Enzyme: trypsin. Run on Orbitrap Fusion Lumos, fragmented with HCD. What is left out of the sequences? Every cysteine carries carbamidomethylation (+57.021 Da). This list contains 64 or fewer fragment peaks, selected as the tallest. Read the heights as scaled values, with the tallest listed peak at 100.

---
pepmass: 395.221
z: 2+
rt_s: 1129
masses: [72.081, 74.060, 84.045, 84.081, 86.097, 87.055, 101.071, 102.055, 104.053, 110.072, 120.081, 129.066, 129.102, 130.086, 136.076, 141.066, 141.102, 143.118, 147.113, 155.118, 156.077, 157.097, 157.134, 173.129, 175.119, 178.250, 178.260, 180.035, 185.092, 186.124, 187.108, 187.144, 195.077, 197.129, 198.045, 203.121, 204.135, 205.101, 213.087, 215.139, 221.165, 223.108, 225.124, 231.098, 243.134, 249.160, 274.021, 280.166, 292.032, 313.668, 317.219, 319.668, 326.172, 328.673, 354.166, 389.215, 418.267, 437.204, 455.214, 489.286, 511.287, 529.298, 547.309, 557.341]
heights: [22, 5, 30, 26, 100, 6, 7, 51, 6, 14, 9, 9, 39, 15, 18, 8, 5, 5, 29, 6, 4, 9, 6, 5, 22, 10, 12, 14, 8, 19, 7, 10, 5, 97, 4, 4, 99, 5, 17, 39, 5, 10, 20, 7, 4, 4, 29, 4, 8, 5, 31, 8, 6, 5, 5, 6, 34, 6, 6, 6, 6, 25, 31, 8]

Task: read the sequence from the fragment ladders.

In neutral form, the 2+ precursor at m/z 395.221 has a mass of 788.427 Da.

y series read C-terminus first; origin at water plus a proton (19.018):
y1 147.113: +128.095 = K
y2 204.135: +57.022 = G
y3 317.219: +113.084 = L/I
y4 418.267: +101.048 = T
y5 547.309: +129.042 = E
What is left from the last y ion to MH+: 242.13 = maybe E + L/I, or K + N; order not shown

These singly charged ions give only part of the sequence: <gap 242.13>ETLGK. L stands for leucine or isoleucine, which have the same mass.

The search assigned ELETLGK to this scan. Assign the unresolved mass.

EL weighs 242.127, for the gap of 242.13.
The whole peptide comes to 788.428 Da, against 788.427 measured.

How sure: 0.99
Matched peaks: 86.097 -> L/I immonium, 204.135 -> y2, 102.055 -> a1, 215.139 -> a2, 129.102 -> y1-H2O, 418.267 -> y4, 317.219 -> y3, 547.309 -> y5, 84.045 -> E-H2O immonium, 147.113 -> y1, 84.081 -> K-NH3 immonium, 529.298 -> y5-H2O, 225.124 -> b2-H2O, 186.124 -> y2-H2O, 213.087 -> internal ET-H2O, 130.086 -> y1-NH3, 231.098 -> internal ET, 187.108 -> y2-NH3, 455.214 -> b4-H2O, 354.166 -> b3-H2O, 74.060 -> T immonium, 243.134 -> b2